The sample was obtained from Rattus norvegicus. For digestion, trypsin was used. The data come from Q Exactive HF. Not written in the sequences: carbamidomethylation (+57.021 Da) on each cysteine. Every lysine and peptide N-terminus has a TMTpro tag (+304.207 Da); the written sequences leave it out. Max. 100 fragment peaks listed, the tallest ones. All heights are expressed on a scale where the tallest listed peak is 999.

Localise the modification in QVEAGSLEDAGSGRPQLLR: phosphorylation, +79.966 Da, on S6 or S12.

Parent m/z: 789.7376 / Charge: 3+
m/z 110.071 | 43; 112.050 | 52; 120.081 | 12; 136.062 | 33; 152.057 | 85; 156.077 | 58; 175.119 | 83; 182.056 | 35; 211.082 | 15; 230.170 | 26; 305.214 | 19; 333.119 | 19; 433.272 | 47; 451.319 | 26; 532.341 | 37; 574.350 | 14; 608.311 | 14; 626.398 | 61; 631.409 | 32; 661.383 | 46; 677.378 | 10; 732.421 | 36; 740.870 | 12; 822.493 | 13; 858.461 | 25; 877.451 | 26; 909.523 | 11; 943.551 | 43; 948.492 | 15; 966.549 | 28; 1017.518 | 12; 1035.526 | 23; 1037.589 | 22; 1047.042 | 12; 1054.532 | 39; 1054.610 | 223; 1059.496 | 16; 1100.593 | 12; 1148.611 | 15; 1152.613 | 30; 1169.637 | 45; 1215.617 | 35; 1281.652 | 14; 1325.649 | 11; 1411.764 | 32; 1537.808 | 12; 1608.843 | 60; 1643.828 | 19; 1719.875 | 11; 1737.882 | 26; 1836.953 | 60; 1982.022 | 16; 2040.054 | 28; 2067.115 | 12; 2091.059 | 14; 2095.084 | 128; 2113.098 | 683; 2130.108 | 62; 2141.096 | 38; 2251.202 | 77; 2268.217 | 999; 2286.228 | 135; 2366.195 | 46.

There is a fit between y10 at 1054.610, y11 at 1169.637 and y13 at 1411.764 and S6, and none between y10 at 1054.610, y11 at 1169.637 and y13 at 1411.764 and S12. The position is S6, as in QVEAGS(+79.97)LEDAGSGRPQLLR.

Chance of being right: 0.99
Annotated peaks: y10 = 1054.610, y1 = 175.119, y5 = 626.398, y16-H3PO4 = 1608.843, y18-H3PO4 = 1836.953, b1 = 433.272, b3 = 661.383, y11 = 1169.637, b2 = 532.341, b4 = 732.421, b9-H3PO4 = 1215.617, y13 = 1411.764, y11-NH3 = 1152.613, y9-NH3 = 966.549, y17-H3PO4 = 1737.882, b6-H3PO4 = 858.461, y10-NH3 = 1037.589, b14-H3PO4 = 1643.828, whole tag = 305.214, b17-H3PO4 = 1982.022, y12-NH3 = 1281.652, y7-NH3 = 822.493, b8-H3PO4 = 1100.593, y15-H3PO4 = 1537.808, y8-NH3 = 909.523